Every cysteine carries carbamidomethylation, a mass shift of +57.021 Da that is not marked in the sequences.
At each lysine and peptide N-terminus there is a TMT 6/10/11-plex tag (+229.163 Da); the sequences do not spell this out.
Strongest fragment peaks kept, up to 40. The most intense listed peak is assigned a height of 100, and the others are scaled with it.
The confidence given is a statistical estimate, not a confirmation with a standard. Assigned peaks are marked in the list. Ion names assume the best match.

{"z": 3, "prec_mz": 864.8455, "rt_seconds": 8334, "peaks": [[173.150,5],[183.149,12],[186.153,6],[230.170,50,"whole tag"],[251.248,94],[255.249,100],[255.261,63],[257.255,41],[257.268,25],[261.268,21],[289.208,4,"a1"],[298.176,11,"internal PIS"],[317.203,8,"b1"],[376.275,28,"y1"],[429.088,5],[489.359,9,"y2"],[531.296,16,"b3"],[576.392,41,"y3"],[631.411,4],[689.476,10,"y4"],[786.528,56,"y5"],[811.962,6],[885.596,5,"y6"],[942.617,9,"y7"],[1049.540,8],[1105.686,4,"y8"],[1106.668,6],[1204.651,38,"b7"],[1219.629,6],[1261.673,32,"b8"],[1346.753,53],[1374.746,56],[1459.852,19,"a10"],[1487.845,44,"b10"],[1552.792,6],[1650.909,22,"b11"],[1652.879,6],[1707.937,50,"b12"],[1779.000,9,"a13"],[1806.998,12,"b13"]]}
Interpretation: SVDSNKDGLLYGVPISIK, 0.99
Modifications: only the fixed ones
Explained intensity: 48%
Organism: Cyprinodon variegatus

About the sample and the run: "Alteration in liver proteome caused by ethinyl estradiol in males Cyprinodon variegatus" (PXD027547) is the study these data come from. The sample under study is from Cyprinodon variegatus. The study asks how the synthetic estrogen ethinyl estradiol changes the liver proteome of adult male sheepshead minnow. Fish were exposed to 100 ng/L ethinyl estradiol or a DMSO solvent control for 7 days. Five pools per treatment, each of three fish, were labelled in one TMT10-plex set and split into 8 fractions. Conditions of this sample: run type: fraction series; material: liver; sex: male; TMT mix: 5 ethinyl estradiol 100 ng/L pools and 5 solvent control (DMSO) pools; time: 7 days exposure. Cleaved with trypsin. Acquisition was done on LTQ Orbitrap Elite.